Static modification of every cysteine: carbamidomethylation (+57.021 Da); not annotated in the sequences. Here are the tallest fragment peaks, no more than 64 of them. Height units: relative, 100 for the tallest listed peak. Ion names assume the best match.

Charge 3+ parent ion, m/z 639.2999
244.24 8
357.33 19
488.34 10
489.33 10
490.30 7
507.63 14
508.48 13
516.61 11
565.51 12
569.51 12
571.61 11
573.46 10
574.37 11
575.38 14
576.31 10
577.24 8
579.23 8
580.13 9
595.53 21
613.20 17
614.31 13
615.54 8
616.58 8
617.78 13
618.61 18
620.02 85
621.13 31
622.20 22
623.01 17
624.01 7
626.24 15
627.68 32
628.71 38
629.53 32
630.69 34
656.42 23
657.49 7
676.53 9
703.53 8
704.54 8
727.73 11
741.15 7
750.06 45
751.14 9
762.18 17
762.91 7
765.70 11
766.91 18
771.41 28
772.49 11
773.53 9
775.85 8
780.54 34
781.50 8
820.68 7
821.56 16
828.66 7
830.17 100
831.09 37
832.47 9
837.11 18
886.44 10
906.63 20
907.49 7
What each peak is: y2 244.24 | y3 357.33 | y5 569.51 | y6 656.42 | y7 771.41 | y8 886.44 | y11++ 620.02 | y12++ 676.53 | y13++ 750.06 | y14++ 830.17 | b9++ 573.46 | b10++ 630.69 | b13++ 780.54 | b14++ 837.11 | y13-H2O++ 741.15 | y6 isotope 657.49 | y7 isotope 772.49
Top hit: NE[Methyl]CFLSHKDDSPDLPK
Confidence: 90%
Mass error: -0.2 ppm
Matched intensity: 41%
From protein: Albumin (ALB, P02769)
Residues: 123-138
Organism: Bos taurus
Precursor neutral mass: 1914.878 Da

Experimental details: Organism: Homo sapiens. The sample: strain: HEK293T; material: cells; extract: anti-HA immunoprecipitate. Enzyme used for proteolysis: trypsin. MS/MS on LTQ Orbitrap Elite, fragmentation by CID. The fragment scans are low resolution (about ±0.5 m/z).